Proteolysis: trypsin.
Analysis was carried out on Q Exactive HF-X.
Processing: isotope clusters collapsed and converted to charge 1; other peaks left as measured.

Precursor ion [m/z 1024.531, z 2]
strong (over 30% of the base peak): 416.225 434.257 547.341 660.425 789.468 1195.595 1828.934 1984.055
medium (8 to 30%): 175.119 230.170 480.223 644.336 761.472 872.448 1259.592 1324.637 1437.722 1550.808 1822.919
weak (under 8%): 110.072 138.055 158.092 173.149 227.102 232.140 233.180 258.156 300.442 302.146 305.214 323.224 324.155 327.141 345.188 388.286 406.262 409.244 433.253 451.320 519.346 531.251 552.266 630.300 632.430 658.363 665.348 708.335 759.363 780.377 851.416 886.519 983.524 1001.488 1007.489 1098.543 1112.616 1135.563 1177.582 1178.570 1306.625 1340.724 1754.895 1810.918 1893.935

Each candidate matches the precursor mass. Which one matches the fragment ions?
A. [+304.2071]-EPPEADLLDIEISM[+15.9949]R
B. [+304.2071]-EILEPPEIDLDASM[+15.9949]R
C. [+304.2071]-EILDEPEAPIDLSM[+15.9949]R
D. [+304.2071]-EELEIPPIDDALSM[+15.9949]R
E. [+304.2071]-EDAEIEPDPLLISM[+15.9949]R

[+304.2071]-EILEPPEIDLDASM[+15.9949]R, choice B.

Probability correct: 0.99
Identified fragments: 1195.595: y11-CH4SO, 789.468: b4, 434.257: b1, 416.225: y4-CH4SO, 660.425: b3, 547.341: b2, 644.336: y6-CH4SO, 1437.722: y13-CH4SO, 175.119: y1, 1259.592: y11, 1550.808: y14-CH4SO, 1324.637: y12-CH4SO, 872.448: y8-CH4SO, 480.223: y4, 761.472: a4, 552.266: internal PPEID, 305.214: cleaved tag, 1098.543: y10-CH4SO, 406.262: a1, 519.346: a2, 708.335: y6, 158.092: y1-NH3, 1340.724: b9, 886.519: b5, 632.430: a3, 531.251: y5-CH4SO, 324.155: internal EPP, 1001.488: y9-CH4SO, 759.363: y7-CH4SO, 345.188: y3-CH4SO, 630.300: y11++, 665.348: internal PPEIDL, 258.156: y2-CH4SO, 1112.616: b7